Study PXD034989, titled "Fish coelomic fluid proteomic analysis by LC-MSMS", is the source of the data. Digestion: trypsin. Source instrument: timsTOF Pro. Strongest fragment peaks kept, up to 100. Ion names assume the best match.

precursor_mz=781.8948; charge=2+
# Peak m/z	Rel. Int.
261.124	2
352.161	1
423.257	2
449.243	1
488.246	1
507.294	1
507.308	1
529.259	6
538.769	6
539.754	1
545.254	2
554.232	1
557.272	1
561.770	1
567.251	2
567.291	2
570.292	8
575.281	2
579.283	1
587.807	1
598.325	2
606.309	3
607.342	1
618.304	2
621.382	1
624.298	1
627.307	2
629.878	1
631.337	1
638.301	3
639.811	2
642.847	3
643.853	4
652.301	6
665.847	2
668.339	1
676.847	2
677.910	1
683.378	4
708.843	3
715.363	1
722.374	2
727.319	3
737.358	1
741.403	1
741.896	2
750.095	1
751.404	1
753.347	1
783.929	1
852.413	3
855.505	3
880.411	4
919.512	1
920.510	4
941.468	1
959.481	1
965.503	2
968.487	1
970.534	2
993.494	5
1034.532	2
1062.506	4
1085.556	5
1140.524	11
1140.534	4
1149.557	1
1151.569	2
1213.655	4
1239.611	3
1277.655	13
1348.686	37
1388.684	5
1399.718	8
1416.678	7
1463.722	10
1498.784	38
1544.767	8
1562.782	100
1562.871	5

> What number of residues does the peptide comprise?
Residue count: 13.

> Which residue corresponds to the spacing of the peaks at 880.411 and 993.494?
The match is leucine or isoleucine (L/I): gap 113.083, residue mass 113.084.

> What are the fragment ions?
y3 +YLK 423.257
y4 +M[Oxidation] 570.292
y5 +I 683.378
y7 +HV 919.512
y8 +D 1034.532
y9 +D 1149.557
y9++ 575.281
y10 +K 1277.655
y11 +A 1348.686
y12 +D 1463.722
b5 529.259
b8 +DHV 880.411
b9 +I 993.494
b10 +M[Oxidation] 1140.534
b11++ +Y 652.301
b12 +L 1416.678
b12++ 708.843
y7-CH4SO 855.505
y8-CH4SO 970.534
y9-CH4SO 1085.556
y10-CH4SO 1213.655
y11-H2O++ 665.847
y12-CH4SO 1399.718
b9-H2O++ 488.246
b10-H2O++ 561.770
a8 852.413
a9 965.503
a12 1388.684
precursor 1562.782
internal DHV 352.161

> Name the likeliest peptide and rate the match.
VDAKDDHVIM[Oxidation]YLK - confident, 99%

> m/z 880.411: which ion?
m/z 880.411 = b8; the first 8 residues (VDAKDDHV), charge 1+.

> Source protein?
Alpha-2-macroglobulin-P isoform X1 (LOC109104206, A0A9Q9Y0H9, Cyprinus carpio), residues 1378 to 1390; it is shared, with other genes numbering 21.